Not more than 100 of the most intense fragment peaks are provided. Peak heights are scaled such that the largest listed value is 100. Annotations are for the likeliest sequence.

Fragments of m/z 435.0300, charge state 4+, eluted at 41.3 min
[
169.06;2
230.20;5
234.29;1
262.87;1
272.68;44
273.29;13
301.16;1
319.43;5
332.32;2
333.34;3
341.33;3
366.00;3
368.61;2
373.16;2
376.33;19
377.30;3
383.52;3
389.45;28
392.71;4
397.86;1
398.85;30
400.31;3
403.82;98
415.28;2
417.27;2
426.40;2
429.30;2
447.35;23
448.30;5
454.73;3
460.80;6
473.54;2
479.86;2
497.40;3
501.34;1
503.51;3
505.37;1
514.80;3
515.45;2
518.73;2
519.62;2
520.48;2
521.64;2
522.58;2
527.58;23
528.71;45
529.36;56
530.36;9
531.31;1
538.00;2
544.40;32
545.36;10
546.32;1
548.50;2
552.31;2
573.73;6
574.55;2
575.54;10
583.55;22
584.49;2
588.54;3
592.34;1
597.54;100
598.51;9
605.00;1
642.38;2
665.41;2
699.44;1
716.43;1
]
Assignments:
* 376.33 = y1
* 447.35 = y2
* 544.40 = y3
* 272.68 = y3(2+)
* 548.50 = y6(2+)
* 403.82 = y7(3+)
* 400.31 = b2
* 529.36 = b3
* 528.71 = b6(2+)
* 597.54 = b7(2+)
* 398.85 = b7(3+)
* 429.30 = y2-18
* 273.29 = a1
* 377.30 = y1+i
* 448.30 = y2+i
* 530.36 = b3+i
* 545.36 = y3+i
Potential peptides:
#1 [+229.1629]-AVELGK[+229.1629]HPAK[+229.1629] (99%)
Molecular formula: C71[13C]12H140N17[15N]3O19; Share of listed intensity explained: 71%; Protein match: Plastin-3 (PLS3, P13797); Position in protein: 466-475; Order not shown by the fragments: A1-V2, G5-K6

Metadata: The biological material was derived from Homo sapiens. Conditions of this sample: fraction: 17. Digestion protease: trypsin. Tandem mass spectra were obtained on Orbitrap Fusion Lumos by means of CID fragmentation. Fragment m/z values are accurate only to about 0.5.